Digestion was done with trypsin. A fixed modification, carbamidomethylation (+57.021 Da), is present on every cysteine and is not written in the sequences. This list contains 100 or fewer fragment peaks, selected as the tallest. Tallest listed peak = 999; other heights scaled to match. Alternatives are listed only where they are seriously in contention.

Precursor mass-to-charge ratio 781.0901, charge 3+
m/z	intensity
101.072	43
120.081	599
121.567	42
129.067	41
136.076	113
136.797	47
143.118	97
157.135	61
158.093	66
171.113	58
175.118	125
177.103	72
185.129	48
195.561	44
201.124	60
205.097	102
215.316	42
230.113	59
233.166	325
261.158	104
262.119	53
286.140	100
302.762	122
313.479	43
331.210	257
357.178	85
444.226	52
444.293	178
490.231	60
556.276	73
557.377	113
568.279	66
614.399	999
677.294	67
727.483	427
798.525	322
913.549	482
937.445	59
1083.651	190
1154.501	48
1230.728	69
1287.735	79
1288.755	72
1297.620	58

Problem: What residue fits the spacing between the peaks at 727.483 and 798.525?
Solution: Observed difference: 71.042. Matching residue: alanine (A). Residue mass: 71.037.

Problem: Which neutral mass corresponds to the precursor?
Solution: 2340.248 Da; that is (m/z − 1.00728) times 3.

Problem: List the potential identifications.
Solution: FISGYTQGTVGFGIDAIGLLGVR
Certainty: 0.99

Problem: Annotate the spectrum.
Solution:
ion	m/z
y1	175.118
y3	331.210
y4	444.293
y5	557.377
y6	614.399
y7	727.483
y8	798.525
y9	913.549
y11	1083.651
y12	1230.728
y13	1287.735
b2	261.158
b5	568.279
y1-NH3	158.093
b9-H2O	937.445
b13-H2O	1297.620
a2	233.166
int GI-CO	143.118
int AI-CO	157.135
int GI	171.113
int GF-CO	177.103
int AI	185.129
int IS	201.124
int GF	205.097
int TQ	230.113
int GFG	262.119
int GID	286.140
int GIDA	357.178
imm Q	101.072
imm F	120.081
imm Y	136.076

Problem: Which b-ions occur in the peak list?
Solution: b2 and b5.

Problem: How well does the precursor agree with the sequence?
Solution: Taking 781.0899 as the calculated m/z, the error equals +0.3 ppm.

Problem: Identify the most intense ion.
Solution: Ion: y6. m/z: 614.399. Corresponds to the last 6 residues (GLLGVR), charge 1+.

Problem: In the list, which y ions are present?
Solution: y1, y3, y4, y5, y6, y7, y8, y9, y11, y12 and y13.